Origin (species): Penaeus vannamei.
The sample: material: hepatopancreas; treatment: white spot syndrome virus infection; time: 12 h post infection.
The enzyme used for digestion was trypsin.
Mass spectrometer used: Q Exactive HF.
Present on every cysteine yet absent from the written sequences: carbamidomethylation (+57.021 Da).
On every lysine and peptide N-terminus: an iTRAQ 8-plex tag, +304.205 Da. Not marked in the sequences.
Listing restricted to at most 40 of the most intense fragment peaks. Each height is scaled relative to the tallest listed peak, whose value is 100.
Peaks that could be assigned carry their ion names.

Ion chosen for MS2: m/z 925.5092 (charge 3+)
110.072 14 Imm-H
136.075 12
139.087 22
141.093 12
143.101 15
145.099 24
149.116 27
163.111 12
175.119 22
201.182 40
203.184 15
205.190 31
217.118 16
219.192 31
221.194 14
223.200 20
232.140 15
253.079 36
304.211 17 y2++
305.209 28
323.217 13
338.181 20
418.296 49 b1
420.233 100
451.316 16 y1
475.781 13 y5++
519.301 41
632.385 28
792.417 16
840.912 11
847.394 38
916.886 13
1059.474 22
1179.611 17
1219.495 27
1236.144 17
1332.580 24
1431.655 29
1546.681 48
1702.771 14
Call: IHEQVQENNSIIDDLDRK [0.60]
Observed mass: 2773.506 Da